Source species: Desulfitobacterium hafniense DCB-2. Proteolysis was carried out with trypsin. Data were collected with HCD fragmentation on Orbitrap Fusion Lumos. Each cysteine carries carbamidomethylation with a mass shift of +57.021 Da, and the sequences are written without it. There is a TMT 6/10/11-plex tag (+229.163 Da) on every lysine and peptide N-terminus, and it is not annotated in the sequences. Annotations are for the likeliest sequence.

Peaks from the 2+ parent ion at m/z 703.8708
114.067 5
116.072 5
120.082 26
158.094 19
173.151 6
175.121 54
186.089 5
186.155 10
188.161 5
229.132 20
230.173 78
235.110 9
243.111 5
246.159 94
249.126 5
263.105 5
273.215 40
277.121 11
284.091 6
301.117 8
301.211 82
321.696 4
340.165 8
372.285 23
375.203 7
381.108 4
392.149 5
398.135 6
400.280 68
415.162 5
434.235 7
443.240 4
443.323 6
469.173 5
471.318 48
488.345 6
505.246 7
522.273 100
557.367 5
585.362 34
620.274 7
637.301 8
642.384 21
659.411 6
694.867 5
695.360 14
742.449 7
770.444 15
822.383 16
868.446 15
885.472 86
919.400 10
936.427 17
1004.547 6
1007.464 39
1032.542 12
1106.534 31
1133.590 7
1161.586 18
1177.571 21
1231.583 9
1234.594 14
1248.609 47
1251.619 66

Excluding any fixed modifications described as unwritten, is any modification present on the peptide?
Modifications to report: none.

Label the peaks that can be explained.
120.082 [imm F], 158.094 [y1-NH3], 175.121 [y1], 186.089 [int AN], 229.132 [y2-NH3], 230.173 [whole tag], 235.110 [int DF-CO], 243.111 [int ANG], 246.159 [y2], 249.126 [int FE-CO], 263.105 [int DF], 273.215 [a1], 277.121 [int FE], 301.117 [int GQD], 301.211 [b1], 372.285 [a2], 375.203 [y3], 392.149 [int DFE], 400.280 [b2], 415.162 [int NGQD], 443.323 [a3], 471.318 [b3], 505.246 [y4-NH3], 522.273 [y4], 557.367 [a4], 585.362 [b4], 620.274 [y5-NH3], 637.301 [y5], 642.384 [b5], 694.867 [prec-H2O++], 695.360 [prec-NH3++], 742.449 [a6], 770.444 [b6], 822.383 [y7], 868.446 [b7-NH3], 885.472 [b7], 919.400 [y8-NH3], 936.427 [y8], 1004.547 [a8], 1007.464 [y9], 1032.542 [b8], 1106.534 [y10], 1133.590 [a9], 1161.586 [b9]

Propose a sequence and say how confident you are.
AVANGQDFEAR, confident, 99%